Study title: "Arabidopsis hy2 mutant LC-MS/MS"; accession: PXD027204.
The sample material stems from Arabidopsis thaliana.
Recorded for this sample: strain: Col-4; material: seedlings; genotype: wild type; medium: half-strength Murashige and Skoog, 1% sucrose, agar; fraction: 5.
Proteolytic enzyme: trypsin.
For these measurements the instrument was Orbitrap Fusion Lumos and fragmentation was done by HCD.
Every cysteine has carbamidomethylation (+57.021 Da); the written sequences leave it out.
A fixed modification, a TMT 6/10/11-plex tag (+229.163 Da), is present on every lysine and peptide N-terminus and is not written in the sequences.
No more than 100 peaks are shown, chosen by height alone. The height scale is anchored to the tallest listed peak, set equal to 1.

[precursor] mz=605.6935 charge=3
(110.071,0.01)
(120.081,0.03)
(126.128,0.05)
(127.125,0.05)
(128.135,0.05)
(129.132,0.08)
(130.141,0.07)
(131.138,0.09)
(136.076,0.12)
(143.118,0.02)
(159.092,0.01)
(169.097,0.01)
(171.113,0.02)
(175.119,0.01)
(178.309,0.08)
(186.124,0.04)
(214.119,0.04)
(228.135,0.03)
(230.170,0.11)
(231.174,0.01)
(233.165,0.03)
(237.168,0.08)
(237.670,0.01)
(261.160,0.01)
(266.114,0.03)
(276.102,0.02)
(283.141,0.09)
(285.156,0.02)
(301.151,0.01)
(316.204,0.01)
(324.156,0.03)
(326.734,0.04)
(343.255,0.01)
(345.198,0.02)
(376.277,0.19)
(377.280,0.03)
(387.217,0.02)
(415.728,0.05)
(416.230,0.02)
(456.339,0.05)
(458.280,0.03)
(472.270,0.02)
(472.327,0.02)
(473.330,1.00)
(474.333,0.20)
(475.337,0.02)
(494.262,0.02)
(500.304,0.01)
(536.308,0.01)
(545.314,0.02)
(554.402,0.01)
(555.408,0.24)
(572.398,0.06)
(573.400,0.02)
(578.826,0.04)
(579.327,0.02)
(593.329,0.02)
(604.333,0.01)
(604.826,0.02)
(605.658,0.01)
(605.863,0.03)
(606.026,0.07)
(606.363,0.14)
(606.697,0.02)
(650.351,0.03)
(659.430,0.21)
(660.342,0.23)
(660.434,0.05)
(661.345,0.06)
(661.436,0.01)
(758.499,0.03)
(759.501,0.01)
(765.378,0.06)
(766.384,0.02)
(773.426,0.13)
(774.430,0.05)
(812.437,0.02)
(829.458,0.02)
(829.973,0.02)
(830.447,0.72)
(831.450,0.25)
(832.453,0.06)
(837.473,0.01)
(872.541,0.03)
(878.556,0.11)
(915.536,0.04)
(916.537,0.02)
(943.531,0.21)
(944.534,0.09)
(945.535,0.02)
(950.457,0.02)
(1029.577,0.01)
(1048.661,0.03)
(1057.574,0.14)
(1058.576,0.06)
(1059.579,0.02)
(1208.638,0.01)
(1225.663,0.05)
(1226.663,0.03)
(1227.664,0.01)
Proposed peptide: DLSDLGINVSVPK
Assignment confidence: very high, 99%
Elemental formula: C75[13C]8H141N17[15N]2O25
Theoretical neutral mass: 1814.0555 Da
Matched intensity: 75%
Backbone bonds with an ion: 12 of 12
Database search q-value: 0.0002
Residues whose order the peaks leave open: none
Annotation:
* 473.330 = y2
* 830.447 = b6
* 831.450 = b6 M+1
* 660.342 = b4
* 943.531 = b7
* 659.430 = y4
* 474.333 = y2 M+1
* 376.277 = y1
* 1057.574 = b8
* 773.426 = b5
* 230.170 = whole tag
* 131.138 = tag reporter
* 944.534 = b7 M+1
* 283.141 = internal NVS-H2O
* 129.132 = tag reporter
* 237.168 = y2++
* 130.141 = tag reporter
* 572.398 = y3
* 661.345 = b4 M+1
* 832.453 = b6 M+2
* 1058.576 = b8 M+1
* 660.434 = y4 M+1
* 127.125 = tag reporter
* 128.135 = tag reporter
* 1225.663 = b10-H2O
* 126.128 = tag reporter
* 774.430 = b5 M+1
* 915.536 = a7
* 186.124 = internal NV-CO
* 214.119 = internal NV
* 228.135 = internal IN
* 1226.663 = b10-H2O M+1
* 377.280 = y1 M+1
* 758.499 = y5
* 458.280 = b2
* 872.541 = y6
* 475.337 = y2 M+2
* 812.437 = b6-H2O
* 171.113 = internal LG
* 143.118 = internal LG-CO
* 345.198 = b1
* 545.314 = b3
* 945.535 = b7 M+2
* 285.156 = internal GIN
* 573.400 = y3 M+1
* 1059.579 = b8 M+2
* 916.537 = a7 M+1
* 759.501 = y5 M+1
* 301.151 = internal NVS
* 237.670 = y2++ M+1
* 1227.664 = b10-H2O M+2
* 231.174 = whole tag M+1
* 1029.577 = a8
* 661.436 = y4 M+2